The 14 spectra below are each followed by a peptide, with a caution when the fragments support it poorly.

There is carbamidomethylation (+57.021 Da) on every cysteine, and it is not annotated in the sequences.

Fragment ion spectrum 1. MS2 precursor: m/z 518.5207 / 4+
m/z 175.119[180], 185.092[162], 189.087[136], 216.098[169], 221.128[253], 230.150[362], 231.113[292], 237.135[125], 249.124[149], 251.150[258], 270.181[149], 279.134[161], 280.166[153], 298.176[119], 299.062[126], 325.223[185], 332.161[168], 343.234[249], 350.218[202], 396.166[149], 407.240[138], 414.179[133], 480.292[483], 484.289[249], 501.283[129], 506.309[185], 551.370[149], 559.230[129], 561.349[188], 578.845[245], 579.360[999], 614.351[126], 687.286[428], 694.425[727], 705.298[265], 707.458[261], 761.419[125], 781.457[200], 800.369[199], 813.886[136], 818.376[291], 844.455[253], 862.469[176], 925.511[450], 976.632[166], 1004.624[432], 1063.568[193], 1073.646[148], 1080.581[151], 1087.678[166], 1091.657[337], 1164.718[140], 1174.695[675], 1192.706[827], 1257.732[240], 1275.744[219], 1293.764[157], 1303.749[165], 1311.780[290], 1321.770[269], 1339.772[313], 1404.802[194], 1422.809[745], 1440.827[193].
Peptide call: EFHYQLLSQGSSPLSHLK
Match probability: 90%
Alternatives: n/a
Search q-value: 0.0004
Ions assigned:
a2 249.12
int SPL-18 280.17
int SPL 298.18
b3-18 396.17
b3 414.18
y4 484.29
b4-18 559.23
y5-18 579.36
b5-18 687.29
y6 694.43
b5 705.30
y7 781.46
b6-18 800.37
b6 818.38
y9 925.51

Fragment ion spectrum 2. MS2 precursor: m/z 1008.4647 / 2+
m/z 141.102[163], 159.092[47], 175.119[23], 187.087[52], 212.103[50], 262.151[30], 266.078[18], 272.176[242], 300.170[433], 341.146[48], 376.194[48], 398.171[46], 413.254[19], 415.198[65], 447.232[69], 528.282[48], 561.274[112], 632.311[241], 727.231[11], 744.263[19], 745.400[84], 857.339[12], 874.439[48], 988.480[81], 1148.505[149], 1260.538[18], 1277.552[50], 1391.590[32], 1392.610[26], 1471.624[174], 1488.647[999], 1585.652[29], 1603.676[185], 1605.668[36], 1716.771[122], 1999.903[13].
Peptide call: IWLDPNECNEIANANSR
Match probability: 99%
Alternatives: n/a
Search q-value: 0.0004
From protein: Ribosomal protein L19 (NEMVEDRAFT_v1g248539, A7T1P0)
Ions assigned:
imm(W) 159.09
y1 175.12
int PN 212.10
y2 262.15
a2 272.18
b2 300.17
int PNE 341.15
y3 376.19
b3 413.25
int WLD 415.20
y4 447.23
b4 528.28
y5 561.27
y6 632.31
int PNECNE 744.26
y7 745.40
y8 874.44
y9 988.48
y10 1148.51
y11-17 1260.54
y11 1277.55
y12 1391.59
y13-17 1471.62
y13 1488.65
y14-18 1585.65
y14 1603.68
y15 1716.77

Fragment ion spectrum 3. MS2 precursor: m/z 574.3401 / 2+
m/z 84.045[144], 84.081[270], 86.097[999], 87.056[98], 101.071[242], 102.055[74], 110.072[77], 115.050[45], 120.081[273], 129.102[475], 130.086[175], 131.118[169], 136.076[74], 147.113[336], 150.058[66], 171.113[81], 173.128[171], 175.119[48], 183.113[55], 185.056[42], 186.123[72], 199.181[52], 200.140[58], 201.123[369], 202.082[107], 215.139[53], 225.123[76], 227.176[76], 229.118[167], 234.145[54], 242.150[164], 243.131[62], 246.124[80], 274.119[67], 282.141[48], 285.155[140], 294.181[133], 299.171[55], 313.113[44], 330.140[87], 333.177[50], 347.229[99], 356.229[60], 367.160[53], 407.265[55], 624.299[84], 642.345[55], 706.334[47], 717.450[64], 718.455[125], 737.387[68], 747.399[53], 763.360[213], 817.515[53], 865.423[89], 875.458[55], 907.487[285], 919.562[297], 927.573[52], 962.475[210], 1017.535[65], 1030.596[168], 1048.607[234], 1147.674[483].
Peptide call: VEGDKIVLFK
Match probability: 99%
Alternatives: n/a
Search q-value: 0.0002
From protein: Protein disulfide-isomerase (NEMVEDRAFT_v1g118540, A7SHH5)
Ions assigned:
imm(E-18) 84.05
imm(K-17) 84.08
imm(L/I) 86.10
imm(E) 102.06
imm(F) 120.08
y1-18 129.10
y1-17 130.09
y1 147.11
a2 201.12
b2 229.12
y2 294.18
y3 407.27
b6 642.35
y8 919.56
y9-18 1030.60
y9 1048.61
parent 1147.67

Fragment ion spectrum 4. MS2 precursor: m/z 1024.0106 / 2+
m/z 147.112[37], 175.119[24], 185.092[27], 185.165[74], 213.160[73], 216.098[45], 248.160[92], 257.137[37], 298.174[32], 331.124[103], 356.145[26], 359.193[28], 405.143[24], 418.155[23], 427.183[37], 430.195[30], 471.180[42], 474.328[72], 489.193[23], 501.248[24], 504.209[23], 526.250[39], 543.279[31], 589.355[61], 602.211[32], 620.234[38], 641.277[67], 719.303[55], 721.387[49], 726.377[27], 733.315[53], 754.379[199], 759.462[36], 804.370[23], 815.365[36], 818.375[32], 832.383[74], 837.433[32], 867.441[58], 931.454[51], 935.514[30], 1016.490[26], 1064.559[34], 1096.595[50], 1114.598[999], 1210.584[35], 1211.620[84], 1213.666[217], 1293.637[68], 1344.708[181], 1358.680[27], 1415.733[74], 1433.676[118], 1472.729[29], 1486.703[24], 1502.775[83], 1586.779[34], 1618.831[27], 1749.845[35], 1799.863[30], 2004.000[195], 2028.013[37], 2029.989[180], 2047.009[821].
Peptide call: SPIYNNFFETISGTSTIR
Match probability: 90%
Alternatives: n/a
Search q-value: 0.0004
Ions assigned:
y1 175.12
b2 185.09
b3 298.17
y7 721.39
b7-18 818.38
y9 935.51
y10 1064.56
y11 1211.62
y12 1358.68
y13 1472.73
y14 1586.78
y15 1749.85
parent 2047.01

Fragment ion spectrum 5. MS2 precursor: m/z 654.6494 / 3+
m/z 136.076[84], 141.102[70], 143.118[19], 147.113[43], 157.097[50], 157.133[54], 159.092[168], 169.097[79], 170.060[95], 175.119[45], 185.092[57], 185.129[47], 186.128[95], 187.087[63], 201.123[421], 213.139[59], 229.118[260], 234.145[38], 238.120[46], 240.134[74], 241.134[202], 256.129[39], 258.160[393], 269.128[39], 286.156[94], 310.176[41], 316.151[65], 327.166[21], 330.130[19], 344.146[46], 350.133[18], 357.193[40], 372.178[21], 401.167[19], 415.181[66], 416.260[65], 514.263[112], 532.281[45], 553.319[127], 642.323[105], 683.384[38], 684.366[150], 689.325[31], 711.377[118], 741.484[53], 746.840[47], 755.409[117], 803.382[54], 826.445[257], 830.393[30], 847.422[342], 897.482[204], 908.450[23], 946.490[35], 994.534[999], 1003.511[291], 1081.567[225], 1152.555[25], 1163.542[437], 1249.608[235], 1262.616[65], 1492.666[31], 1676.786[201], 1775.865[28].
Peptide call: WVALDDVCGVYMHQIR
Match probability: 99%
Alternatives: n/a
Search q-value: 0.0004
From protein: Uncharacterized protein (NEMVEDRAFT_v1g243062, A7S5T7)
Ions assigned:
imm(Y) 136.08
imm(W) 159.09
y1 175.12
a2 258.16
b2 286.16
int DDV 330.13
int LDD 344.15
b3 357.19
int ALDD 415.18
y3 416.26
y4 553.32
y5 684.37
y11^2 689.33
y12^2 746.84
y13^2 803.38
y6-17 830.39
y6 847.42
y7 946.49
y8 1003.51
y9 1163.54
y10 1262.62
y12 1492.67
y14 1676.79
y15 1775.87

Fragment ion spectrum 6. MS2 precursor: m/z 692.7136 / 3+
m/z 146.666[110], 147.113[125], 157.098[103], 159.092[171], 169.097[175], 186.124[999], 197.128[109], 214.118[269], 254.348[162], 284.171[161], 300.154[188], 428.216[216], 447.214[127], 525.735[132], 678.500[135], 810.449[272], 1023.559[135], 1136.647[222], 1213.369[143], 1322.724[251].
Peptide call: NVDALQLWLNVANDLLHK
Match probability: 90%
Alternatives: n/a
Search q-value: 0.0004
From protein: Mitogen-activated protein kinase kinase kinase N-terminal domain-containing protein (NEMVEDRAFT_v1g220345, A7T0A4)
Ions assigned:
y1 147.11
imm(W) 159.09
a2 186.12
b2 214.12
y2 284.17
int DAL 300.15
int DALQ 428.22
y7 810.45
y9 1023.56
y10 1136.65
y11 1322.72

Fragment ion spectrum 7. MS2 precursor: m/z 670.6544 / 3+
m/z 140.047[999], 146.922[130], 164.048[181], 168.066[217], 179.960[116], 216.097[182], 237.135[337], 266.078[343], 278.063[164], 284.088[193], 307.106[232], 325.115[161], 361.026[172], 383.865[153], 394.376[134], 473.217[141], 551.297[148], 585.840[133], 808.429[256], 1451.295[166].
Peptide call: VHQNHNNTEQTMNTLTK
Match probability: 60%
Alternatives: n/a
Ions assigned:
b2 237.14
b8^2 473.22
y7 808.43

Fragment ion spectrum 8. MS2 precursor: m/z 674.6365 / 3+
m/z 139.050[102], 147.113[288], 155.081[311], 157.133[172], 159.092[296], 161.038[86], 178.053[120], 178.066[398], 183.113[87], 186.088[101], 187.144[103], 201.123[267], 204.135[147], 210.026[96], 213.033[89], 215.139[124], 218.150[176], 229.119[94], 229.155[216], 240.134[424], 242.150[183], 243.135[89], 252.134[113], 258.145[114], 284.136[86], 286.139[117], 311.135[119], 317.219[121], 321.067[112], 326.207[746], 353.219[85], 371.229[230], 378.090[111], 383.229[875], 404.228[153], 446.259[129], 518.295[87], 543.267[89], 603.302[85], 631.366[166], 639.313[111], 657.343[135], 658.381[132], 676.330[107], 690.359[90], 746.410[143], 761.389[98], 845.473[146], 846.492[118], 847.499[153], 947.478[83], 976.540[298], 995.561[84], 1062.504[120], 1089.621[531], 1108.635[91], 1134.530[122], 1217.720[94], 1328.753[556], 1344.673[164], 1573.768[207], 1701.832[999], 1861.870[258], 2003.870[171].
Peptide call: CCGATQGPKDWANTAWAK
Match probability: 99%
Alternatives: n/a
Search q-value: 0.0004
From protein: Tetraspanin (NEMVEDRAFT_v1g233307, A7SK24)
Ions assigned:
y1 147.11
imm(W) 159.09
y2-17 201.12
y2 218.15
b2 321.07
b3 378.09
y3 404.23
y6 690.36
y7 761.39
y8 947.48
y9 1062.50
y12 1344.67
y14 1573.77
y16 1701.83
y17 1861.87

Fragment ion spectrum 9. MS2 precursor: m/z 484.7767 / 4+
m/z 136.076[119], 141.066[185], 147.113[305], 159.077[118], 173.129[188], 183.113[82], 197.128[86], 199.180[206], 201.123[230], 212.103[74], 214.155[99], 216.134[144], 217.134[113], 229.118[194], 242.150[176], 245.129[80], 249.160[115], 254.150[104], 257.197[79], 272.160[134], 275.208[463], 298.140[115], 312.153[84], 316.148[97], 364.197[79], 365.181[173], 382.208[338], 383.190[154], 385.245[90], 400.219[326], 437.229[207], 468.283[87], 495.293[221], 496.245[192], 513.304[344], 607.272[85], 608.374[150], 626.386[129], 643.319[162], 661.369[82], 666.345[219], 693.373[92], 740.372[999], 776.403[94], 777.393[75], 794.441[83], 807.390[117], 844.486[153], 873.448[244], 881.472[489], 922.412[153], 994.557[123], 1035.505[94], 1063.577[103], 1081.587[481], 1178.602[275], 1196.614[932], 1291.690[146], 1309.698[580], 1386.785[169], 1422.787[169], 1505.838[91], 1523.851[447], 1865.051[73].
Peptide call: QLSAILLDSLSKFEDKK isolated at M+1
Match probability: 90%
Alternatives: n/a
Ions assigned:
int SA-18 141.07
y1 147.11
int SA 159.08
int LS-28 173.13
int LS-18 183.11
int LS 201.12
a2 214.16
int SK 216.13
int LD 229.12
b2 242.15
int LSA-18 254.15
y2-18 257.20
int LSA 272.16
y2 275.21
int LDS-18 298.14
b3-17 312.15
int LDS 316.15
b4-18 382.21
b4-17 383.19
int LSAI 385.25
b4 400.22
b5-18 495.29
b5 513.30
b6-18 608.37
b6 626.39
y5 666.35
y6 794.44
y7 881.47
y8 994.56
y9-18 1063.58
y9 1081.59
y10-18 1178.60
y10 1196.61
y11-18 1291.69
y11 1309.70
y12 1422.79

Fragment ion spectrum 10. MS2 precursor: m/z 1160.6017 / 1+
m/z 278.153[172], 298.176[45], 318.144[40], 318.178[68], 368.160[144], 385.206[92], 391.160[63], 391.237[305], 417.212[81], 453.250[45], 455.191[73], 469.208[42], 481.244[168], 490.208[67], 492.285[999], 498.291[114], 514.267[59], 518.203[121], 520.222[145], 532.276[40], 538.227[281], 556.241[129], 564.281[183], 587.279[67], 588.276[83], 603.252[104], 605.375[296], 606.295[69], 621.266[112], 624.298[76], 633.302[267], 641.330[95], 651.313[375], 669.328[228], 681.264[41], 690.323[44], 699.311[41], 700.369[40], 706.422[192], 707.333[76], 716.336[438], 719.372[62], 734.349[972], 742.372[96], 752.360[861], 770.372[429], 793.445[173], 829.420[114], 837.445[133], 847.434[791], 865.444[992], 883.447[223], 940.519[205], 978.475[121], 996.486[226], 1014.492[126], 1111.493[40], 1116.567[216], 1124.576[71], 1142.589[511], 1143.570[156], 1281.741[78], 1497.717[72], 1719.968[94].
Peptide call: GYFSTLTIMK
Match probability: 99%
Alternatives: n/a
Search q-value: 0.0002
From protein: Gelsolin-like domain-containing protein (NEMVEDRAFT_v1g98476, A7RZ88)
Ions assigned:
y2 278.15
b3 368.16
y3 391.24
b4 455.19
y4 492.29
b5-18 538.23
b5 556.24
y5 605.38
a6 641.33
b6-18 651.31
b6 669.33
y6 706.42
a7 742.37
b7-18 752.36
b7 770.37
y7 793.45
b8-18 865.44
b8 883.45
y8 940.52
b9-18 996.49
b9 1014.49
parent-18 1142.59
parent-17 1143.57

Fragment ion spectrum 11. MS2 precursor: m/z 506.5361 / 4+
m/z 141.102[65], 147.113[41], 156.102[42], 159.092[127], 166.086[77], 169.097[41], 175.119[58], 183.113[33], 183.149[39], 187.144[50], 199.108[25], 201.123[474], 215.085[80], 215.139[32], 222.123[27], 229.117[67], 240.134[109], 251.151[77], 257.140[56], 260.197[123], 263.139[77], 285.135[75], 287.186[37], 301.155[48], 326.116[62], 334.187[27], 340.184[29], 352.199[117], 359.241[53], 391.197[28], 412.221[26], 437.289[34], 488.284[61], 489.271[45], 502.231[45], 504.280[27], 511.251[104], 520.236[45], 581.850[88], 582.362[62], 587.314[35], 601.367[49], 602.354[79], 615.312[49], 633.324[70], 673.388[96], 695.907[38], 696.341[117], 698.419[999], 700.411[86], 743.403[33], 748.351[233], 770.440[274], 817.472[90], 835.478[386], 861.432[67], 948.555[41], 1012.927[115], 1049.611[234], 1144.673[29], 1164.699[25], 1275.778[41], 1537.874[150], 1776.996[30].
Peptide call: DIEKFDILTLHPIEIAR
Match probability: 99%
Alternatives: n/a
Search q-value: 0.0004
From protein: Uncharacterized protein (NEMVEDRAFT_v1g104769, A7S505)
Ions assigned:
y1 175.12
int LT-28 187.14
a2 201.12
int LT 215.14
b2 229.12
int LH 251.15
int TLH-18 334.19
int PIE 340.18
int TLH 352.20
y3 359.24
int KFD 391.20
y4 488.28
int FDIL 489.27
int KFDI 504.28
int EKFD 520.24
y10^2 581.85
y5 601.37
b5-18 615.31
b5 633.32
y12^2 695.91
y6 698.42
b6 748.35
y7-18 817.47
y7 835.48
b7 861.43
y8 948.56
y9 1049.61
y10-18 1144.67
y11 1275.78
y13 1537.87
y15-18 1777.00

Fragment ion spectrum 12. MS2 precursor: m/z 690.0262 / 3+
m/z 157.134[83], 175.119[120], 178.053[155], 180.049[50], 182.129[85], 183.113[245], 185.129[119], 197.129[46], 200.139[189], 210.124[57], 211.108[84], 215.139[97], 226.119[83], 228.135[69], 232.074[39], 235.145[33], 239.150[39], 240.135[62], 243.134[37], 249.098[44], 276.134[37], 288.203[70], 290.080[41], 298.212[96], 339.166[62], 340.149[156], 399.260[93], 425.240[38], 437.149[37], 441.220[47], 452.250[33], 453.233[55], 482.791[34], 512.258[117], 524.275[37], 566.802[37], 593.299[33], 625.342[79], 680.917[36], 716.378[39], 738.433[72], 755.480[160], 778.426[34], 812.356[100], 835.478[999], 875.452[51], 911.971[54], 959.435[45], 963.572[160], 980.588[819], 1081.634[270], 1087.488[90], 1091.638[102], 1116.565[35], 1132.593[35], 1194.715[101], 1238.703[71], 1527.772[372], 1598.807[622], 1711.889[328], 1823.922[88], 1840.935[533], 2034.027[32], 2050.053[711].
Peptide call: QVELACEFQKPLLAHER
Match probability: 99%
Alternatives: n/a
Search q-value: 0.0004
From protein: Deoxyribonuclease TATDN1 (NEMVEDRAFT_v1g207596, A7S6K3)
Ions assigned:
int LA-28 157.13
y1 175.12
int LA 185.13
a2 200.14
b2-18 210.12
b2-17 211.11
int EL-28 215.14
b2 228.14
int AC 232.07
int EL 243.13
int FQ 276.13
int CE 290.08
int LLA 298.21
b3-18 339.17
b3-17 340.15
int CEF 437.15
y3 441.22
b4-18 452.25
b4-17 453.23
y4 512.26
b5-17 524.28
y5 625.34
y6 738.43
b7-18 812.36
y7 835.48
y15-18^2 911.97
b8-18 959.44
y8 963.57
b9-18 1087.49
y9 1091.64
y10 1238.70
y12 1527.77
y13 1598.81
y14 1711.89
y15-17 1823.92
y15 1840.94

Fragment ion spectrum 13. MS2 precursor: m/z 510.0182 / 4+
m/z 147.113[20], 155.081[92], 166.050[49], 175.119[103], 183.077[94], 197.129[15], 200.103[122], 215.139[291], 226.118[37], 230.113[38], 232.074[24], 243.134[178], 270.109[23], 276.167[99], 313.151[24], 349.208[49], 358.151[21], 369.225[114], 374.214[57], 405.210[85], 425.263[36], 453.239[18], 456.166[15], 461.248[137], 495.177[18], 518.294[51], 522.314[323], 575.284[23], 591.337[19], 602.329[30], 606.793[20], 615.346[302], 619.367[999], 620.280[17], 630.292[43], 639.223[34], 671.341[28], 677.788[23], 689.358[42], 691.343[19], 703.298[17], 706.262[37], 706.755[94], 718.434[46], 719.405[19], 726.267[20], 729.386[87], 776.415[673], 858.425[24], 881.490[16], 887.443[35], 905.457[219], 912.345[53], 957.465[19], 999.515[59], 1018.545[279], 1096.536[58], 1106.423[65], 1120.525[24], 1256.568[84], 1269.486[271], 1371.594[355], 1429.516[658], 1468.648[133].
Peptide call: AQATQESKPSGAYVPPHLR
Match probability: 90%
Alternatives: n/a
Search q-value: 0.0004
From protein: Eukaryotic translation initiation factor 2A (NEMVEDRAFT_v1g243561, A7S8G4)
Ions assigned:
y1 175.12
b2-17 183.08
b2 200.10
int PSGA 313.15
y3 425.26
y4 522.31
int PSGAYV 575.28
y5 619.37
y6 718.43
y7 881.49

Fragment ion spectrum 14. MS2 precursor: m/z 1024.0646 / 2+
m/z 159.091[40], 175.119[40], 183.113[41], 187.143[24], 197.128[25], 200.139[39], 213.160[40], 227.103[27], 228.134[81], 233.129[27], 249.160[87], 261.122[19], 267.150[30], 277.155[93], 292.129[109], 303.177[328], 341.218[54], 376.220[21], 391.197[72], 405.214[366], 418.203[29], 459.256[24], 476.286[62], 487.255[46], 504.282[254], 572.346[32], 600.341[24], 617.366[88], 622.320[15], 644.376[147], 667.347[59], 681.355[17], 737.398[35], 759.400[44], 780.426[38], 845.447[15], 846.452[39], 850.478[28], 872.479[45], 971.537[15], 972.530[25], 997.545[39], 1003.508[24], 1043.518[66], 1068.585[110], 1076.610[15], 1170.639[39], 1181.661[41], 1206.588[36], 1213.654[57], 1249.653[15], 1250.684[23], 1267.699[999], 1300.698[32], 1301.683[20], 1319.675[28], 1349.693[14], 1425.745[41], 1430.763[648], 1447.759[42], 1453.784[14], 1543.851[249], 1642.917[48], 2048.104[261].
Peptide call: LYQVIYPAQVLDLIDQR
Match probability: 99%
Alternatives: n/a
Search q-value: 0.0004
Ions assigned:
y1 175.12
int QV-28 200.14
int VI 213.16
int QV 228.13
int YP-28 233.13
a2 249.16
int YP 261.12
b2 277.16
int YQ 292.13
y2 303.18
int QVI 341.22
int YQV 391.20
b3 405.21
y3 418.20
a4 476.29
b4-17 487.26
b4 504.28
b5-17 600.34
b5 617.37
y5 644.38
y6 759.40
b6 780.43
y7 872.48
y10 1170.64
y11-17 1250.68
y11 1267.70
y12 1430.76
y13 1543.85
y14 1642.92

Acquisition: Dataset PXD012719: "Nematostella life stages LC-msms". Origin (species): Nematostella vectensis. The study compares proteomes, especially toxin abundances, across life stages of the sea anemone Nematostella vectensis. Unfertilized eggs (4 replicates) were re-run separately from other stages to avoid carry-over of abundant adult toxins, and one adult female sample was re-run for comparability with the earlier dataset. Proteins were proteolysed with trypsin. Acquisition instrument: Q Exactive. These are deconvoluted peaks, so an ion of higher charge, the precursor included, can appear at its 1+ m/z.